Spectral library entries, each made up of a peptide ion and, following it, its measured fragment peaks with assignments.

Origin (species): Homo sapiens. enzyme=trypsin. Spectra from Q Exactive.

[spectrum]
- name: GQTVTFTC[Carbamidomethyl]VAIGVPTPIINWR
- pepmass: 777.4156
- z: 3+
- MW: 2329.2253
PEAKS
171.1131   6 <internal-VA>
175.1193   1 <y1>
183.1494   4 <internal-PI-CO>
186.0873   5 <b2>
199.1083   5 <internal-PT>
211.1450   4 <internal-PI>
221.1294   2
269.1238   5 <b3-H2O>
287.1349   3 <b3>
319.2180   1
361.2007   4 <y2>
368.1934   5 <b4-H2O>
424.1664   1
432.1854   2
475.2461   2 <y3>
498.7798   2 <y8++>
588.3224   11 <y4>
596.1428   2
689.3931   2
701.3983   3 <y5>
737.1238   2
781.4391   2 <y6-NH3>
798.4623   44 <y6>
978.5450   5 <y8-H2O>
996.5627   100 <y8>
1031.5387   2
1048.5350   2
1152.6483   10 <y10>
1153.6724   4
Confidence: confident, 99%

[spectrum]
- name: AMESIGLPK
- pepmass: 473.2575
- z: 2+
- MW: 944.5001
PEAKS
101.0715   3
102.0554   8 <immonium E>
104.0530   14 <immonium M>
110.0715   17
112.0872   4
120.0810   17
127.0867   100
129.1024   23 <y1-H2O>
130.0864   12 <y1-NH3>
136.0756   34
143.1182   7
147.1130   31 <y1>
157.1340   4
166.0865   21
169.1334   18
173.1293   4
175.0901   78 <a2>
175.1181   12
183.1502   6
185.1648   38
186.0592   4
187.1450   10
193.0973   39
197.1290   8
199.1808   3
203.0849   22 <b2>
207.1130   11
213.1602   6
221.0925   23
226.1555   11 <y2-H2O>
233.0965   7
235.1084   20
244.1658   88 <y2>
246.1803   9
253.1185   50
258.1461   7 <internal-SIG>
261.0909   7
299.2090   7
308.1257   9
312.1572   5
317.2187   5
357.2494   5 <y3>
365.1935   5
369.1795   9
374.2393   4
387.1894   7 <internal-ESIG>
414.2711   17 <y4>
455.1911   6
464.7522   4
482.2616   5
527.3536   7 <y5>
537.3037   31
559.3248   4
586.3722   4
587.3260   7
614.3867   35 <y6>
636.3722   26
658.4252   3
725.4274   11
731.4231   4
733.4252   90
743.4308   69 <y7>
831.4752   5
874.4678   5 <y8>
Confidence: confident, 99%

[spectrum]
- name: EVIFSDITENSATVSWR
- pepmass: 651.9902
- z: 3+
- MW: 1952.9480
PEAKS
173.1292   9
175.1192   27 <y1>
183.1131   21
201.1229   69 <a2>
215.1401   23 <internal-IT>
229.1188   21 <b2>
235.1073   14 <internal-FS>
243.1351   10
261.1607   11 <internal-IF>
274.1198   8 <internal-SW>
324.1927   9 <b3-H2O>
342.2045   18 <b3>
350.1361   19 <internal-FSD>
359.0324   9
374.5440   9
379.4227   8
448.2308   32 <y3>
471.2573   10 <b4-H2O>
546.2450   9
546.8556   10
547.2950   27 <y4>
601.2046   8
648.3487   100 <y5>
688.3618   11
719.3873   31 <y6>
806.4155   35 <y7>
808.4996   10
835.4202   16
920.4706   48 <y8>
921.4624   13
936.5128   19
1031.4948   10 <y9-H2O>
1133.5344   12 <y10-NH3>
1150.5603   11 <y10>
1151.5405   11
Confidence: confident, 99%

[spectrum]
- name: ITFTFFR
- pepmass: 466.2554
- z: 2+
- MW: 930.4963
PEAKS
120.0808   13 <immonium F>
121.3243   2
142.1228   3
147.6384   1
175.1192   6 <y1>
187.1445   13 <a2>
214.1450   2
215.1402   7 <b2>
221.1290   6 <internal-TF-CO>
249.1246   2 <internal-TF>
305.1607   2 <y2-NH3>
330.8156   17
350.1812   2 <y5-H2O++>
357.8027   3
362.8017   4
371.8546   2
375.8107   17
393.8216   24
402.7987   11
420.8087   100
469.2572   9 <y3>
483.8161   8
570.3059   18 <y4>
686.4191   3
699.3670   2 <y5-H2O>
717.3723   47 <y5>
800.3986   2
818.4196   30 <y6>
Confidence: confident, 99%